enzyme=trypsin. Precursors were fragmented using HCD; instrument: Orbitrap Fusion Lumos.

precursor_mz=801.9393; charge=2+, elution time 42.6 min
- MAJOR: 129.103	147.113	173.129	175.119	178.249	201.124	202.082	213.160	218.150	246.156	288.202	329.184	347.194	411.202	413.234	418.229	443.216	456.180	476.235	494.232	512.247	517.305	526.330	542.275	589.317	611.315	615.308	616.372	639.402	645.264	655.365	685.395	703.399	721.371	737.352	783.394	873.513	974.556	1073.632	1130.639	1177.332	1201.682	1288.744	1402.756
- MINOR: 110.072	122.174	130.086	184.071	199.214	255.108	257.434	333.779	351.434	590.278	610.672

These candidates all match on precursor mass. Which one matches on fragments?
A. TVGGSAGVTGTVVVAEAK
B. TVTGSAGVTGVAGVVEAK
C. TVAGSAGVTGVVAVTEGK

Choose A, TVGGSAGVTGTVVVAEAK. b and y ions matched to peaks: 13 for A, 5 for B and 5 for C.

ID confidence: 99%
Ions assigned: 129.103 -> y1-H2O; 130.086 -> y1-NH3; 147.113 -> y1; 173.129 -> a2; 184.071 -> int(GGS-H2O); 201.124 -> b2; 202.082 -> int(GGS); 218.150 -> y2; 329.184 -> y3-H2O; 347.194 -> y3; 418.229 -> y4; 512.247 -> b7-H2O; 517.305 -> y5; 611.315 -> b8-H2O; 616.372 -> y6; 873.513 -> y9; 974.556 -> y10; 1073.632 -> y11; 1130.639 -> y12; 1201.682 -> y13; 1402.756 -> y16